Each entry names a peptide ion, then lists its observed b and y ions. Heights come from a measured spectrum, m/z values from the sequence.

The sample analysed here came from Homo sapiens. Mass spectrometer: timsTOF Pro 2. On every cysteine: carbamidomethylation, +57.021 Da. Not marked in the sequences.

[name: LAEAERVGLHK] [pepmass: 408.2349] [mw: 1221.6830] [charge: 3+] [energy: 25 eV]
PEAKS
284.172:631 [y2]; 397.256:570 [y3]; 419.748:490 [y7++]; 455.267:663 [y8++]
519.788:987 [y9++]; 555.307:886 [y10++]; 709.447:336 [y6]; 826.442:999 [b8]
909.526:198 [y8]; 1038.569:206 [y9]

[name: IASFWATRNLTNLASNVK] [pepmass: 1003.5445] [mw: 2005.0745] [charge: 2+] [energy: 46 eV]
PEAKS
272.160:611 [b3]; 447.256:999 [y4]; 518.293:495 [y5]; 631.377:520 [y6]
745.420:487 [y7]; 846.468:454 [y8]; 959.552:446 [y9]; 1047.537:413 [b9]
1160.621:892 [b10]

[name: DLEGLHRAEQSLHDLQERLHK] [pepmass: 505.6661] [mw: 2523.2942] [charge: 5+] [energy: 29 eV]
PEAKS
284.172:182 [y2]; 519.788:640 [y8++]; 588.318:668 [y9++]; 618.802:546 [b11++]
644.860:679 [y10++]; 675.344:243 [b12++]; 682.399:999 [y5]; 688.376:447 [y11++]
752.405:447 [y12++]; 810.458:519 [y6]; 857.929:386 [b15++]; 892.464:276 [b8]
923.542:353 [y7]; 1038.569:723 [y8]; 1175.628:50 [y9]

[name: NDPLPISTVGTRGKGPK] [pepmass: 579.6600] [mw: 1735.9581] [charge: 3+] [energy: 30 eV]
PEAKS
301.187:412 [y3]; 327.130:329 [b3]; 486.303:281 [y5]; 544.315:523 [y11++]
600.857:432 [y12++]; 642.405:297 [y6]; 649.383:500 [y13++]; 705.925:333 [y14++]
718.896:408 [b14++]; 754.451:999 [y15++]; 800.474:337 [y8]; 811.965:615 [y16++]
899.542:432 [y9]; 1000.590:151 [y10]; 1087.622:274 [y11]; 1297.759:309 [y13]

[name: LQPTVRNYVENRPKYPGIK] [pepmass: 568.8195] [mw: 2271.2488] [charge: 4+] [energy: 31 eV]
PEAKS
353.218:511 [y6++]; 414.271:293 [y4]; 536.817:999 [y9++]; 577.334:528 [y5]
601.338:475 [y10++]; 650.872:573 [y11++]; 657.844:697 [b11++]; 705.429:338 [y6]
732.404:240 [y12++]; 789.425:519 [y13++]; 802.482:346 [y7]; 848.468:333 [b14++]
930.000:226 [b15++]; 1071.595:186 [b9]

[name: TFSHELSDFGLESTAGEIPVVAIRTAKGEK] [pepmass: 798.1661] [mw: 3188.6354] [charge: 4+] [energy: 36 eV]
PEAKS
249.123:172 [b2]; 333.177:159 [y3]; 459.204:309 [b8++]; 461.272:304 [y4]
473.214:223 [b4]; 532.738:331 [b9++]; 536.827:161 [y10++]; 561.249:300 [b10++]
602.257:269 [b5]; 617.791:296 [b11++]; 634.888:906 [y12++]; 682.312:527 [b12++]
691.430:399 [y13++]; 715.341:108 [b6]; 725.828:179 [b13++]; 755.951:201 [y14++]
776.352:143 [b14++]; 784.462:999 [y15++]; 802.373:176 [b7]; 811.870:117 [b15++]
819.981:571 [y16++]; 870.504:218 [y17++]; 904.902:165 [b17++]; 914.020:293 [y18++]
917.400:139 [b8]; 973.579:247 [y9]; 978.542:260 [y19++]; 1064.468:66 [b9]
1072.647:119 [y10]; 1121.490:115 [b10]; 1234.574:112 [b11]; 1268.769:148 [y12]
1363.616:165 [b12]; 1450.649:101 [b13]

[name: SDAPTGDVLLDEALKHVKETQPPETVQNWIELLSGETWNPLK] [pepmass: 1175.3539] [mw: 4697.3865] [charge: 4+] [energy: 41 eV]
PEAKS
357.250:766 [y3]; 471.293:473 [y4]; 657.372:323 [y5]; 743.321:66 [b8]
758.420:515 [y6]; 887.462:233 [y7]; 900.470:999 [y15++]; 944.484:790 [y8]
945.502:473 [b18++]; 1031.516:562 [y9]; 1144.600:497 [y10]; 1177.605:766 [y20++]
1257.684:269 [y11]; 1386.726:287 [y12]; 1518.787:479 [y26++]; 1600.299:425 [b29++]

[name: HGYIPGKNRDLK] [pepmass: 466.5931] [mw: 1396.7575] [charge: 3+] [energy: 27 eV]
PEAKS
260.197:382 [y2]; 358.151:255 [b3]; 387.235:531 [y6++]; 464.272:999 [y8++]
471.235:222 [b4]; 520.814:234 [y9++]; 568.288:314 [b5]; 569.791:353 [b10++]
625.309:208 [b6]; 626.333:59 [b11++]; 630.857:175 [y11++]; 645.368:293 [y5]
773.463:320 [y6]; 830.484:305 [y7]; 927.537:400 [y8]

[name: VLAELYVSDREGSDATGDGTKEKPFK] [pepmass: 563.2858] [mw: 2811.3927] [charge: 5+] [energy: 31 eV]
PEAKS
284.197:674 [b3]; 294.181:804 [y2]; 391.234:877 [y3]; 413.239:252 [b4]
467.771:999 [y8++]; 526.324:812 [b5]; 553.796:763 [y10++]; 604.320:828 [y11++]
638.333:398 [b11++]; 639.838:950 [y12++]; 689.387:552 [b6]; 697.352:625 [y13++]
776.466:333 [y6]; 788.455:422 [b7]; 877.514:195 [y7]; 934.536:560 [y8]
939.939:853 [b18++]; 1012.980:731 [y19++]; 1106.584:593 [y10]